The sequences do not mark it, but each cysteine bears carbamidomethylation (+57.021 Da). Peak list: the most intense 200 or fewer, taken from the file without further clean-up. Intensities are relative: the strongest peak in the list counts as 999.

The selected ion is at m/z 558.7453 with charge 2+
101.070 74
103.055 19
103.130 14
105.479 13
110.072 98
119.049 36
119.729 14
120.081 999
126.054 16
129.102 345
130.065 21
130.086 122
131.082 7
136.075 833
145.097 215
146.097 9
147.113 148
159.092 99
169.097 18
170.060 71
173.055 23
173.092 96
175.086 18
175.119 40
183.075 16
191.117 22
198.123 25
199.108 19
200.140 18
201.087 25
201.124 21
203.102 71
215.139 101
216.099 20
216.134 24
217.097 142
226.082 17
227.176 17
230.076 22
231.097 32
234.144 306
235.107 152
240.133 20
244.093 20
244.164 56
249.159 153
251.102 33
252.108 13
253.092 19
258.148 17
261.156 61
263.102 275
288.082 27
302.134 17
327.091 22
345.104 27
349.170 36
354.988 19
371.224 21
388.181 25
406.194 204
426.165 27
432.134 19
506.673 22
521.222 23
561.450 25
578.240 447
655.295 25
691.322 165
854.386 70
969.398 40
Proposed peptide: FDYIGN[Deamidated]GDSK (99%)
Elemental formula: C49H69N11O19
Matched intensity: 68%
Backbone bonds with an ion: 8 of 9
Order not fixed by the main ion series: F1-D2
Interpreted peaks:
m/z 120.08: Imm-F
m/z 136.08: Imm-Y
m/z 578.24: y6
m/z 129.10: y1-H2O
m/z 234.14: y2
m/z 263.10: b2
m/z 406.19: y4
m/z 691.32: y7
m/z 235.11: a2
m/z 147.11: y1
m/z 130.09: y1-NH3
m/z 854.39: y8
m/z 349.17: y3
m/z 345.10: int GN[Deamidated]GD
m/z 426.17: b3
m/z 288.08: int N[Deamidated]GD
m/z 388.18: y4-H2O
m/z 216.13: y2-H2O
m/z 173.06: int GN[Deamidated]
m/z 521.22: y5
m/z 230.08: int GN[Deamidated]G

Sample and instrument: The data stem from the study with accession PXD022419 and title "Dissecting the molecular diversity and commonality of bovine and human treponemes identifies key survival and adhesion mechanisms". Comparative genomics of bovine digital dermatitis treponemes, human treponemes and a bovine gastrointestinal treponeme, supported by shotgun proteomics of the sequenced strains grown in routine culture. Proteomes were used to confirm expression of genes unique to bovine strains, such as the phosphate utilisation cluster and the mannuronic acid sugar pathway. Recorded for this sample: material: cell pellet. Peptides were produced with trypsin as the protease. The measurements were made on Q Exactive.